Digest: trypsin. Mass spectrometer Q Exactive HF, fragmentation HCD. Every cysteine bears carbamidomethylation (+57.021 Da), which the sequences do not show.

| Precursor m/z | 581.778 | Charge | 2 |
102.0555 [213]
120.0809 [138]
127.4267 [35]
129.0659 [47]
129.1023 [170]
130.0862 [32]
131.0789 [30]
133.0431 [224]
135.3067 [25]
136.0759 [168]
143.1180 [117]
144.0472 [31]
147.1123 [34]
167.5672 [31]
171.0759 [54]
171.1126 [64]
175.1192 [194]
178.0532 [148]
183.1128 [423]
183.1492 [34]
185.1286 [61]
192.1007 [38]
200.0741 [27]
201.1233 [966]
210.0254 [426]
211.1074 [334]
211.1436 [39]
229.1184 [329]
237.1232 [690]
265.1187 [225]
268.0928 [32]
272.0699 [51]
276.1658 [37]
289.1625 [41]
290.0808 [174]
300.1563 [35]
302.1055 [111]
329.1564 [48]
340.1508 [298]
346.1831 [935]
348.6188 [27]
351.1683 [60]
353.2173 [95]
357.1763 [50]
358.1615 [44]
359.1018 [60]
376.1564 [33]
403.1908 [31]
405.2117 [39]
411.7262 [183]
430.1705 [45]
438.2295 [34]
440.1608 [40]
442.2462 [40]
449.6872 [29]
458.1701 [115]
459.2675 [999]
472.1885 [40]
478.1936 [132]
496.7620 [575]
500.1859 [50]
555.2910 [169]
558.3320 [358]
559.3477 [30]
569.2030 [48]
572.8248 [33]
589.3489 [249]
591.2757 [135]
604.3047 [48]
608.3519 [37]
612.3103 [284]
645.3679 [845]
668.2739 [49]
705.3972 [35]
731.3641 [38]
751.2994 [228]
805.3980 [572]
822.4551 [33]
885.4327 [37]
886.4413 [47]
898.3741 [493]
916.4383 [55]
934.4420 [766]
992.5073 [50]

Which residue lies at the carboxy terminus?
The residue is arginine (R).

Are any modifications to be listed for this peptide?
The answer is no.

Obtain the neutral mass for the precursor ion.
1161.541 Da, i.e. (m/z − 1.00728) × 2.

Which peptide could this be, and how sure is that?
EVECSVLGNR (confident)

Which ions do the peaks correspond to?
459.2675 [y4], 201.1233 [a2], 346.1831 [y3], 645.3679 [y6], 934.4420 [y8], 805.3980 [y7], 558.3320 [y5], 211.1074 [b2-H2O], 229.1184 [b2], 340.1508 [b3-H2O], 133.0431 [immonium C(cam)], 102.0555 [a1], 175.1192 [y1], 290.0808 [int. EC], 143.1180 [int. LG-CO], 171.1126 [int. LG], 916.4383 [y8-H2O], 272.0699 [int. EC-H2O], 500.1859 [b4-H2O], 329.1564 [y3-NH3], 358.1615 [b3], 289.1625 [y2]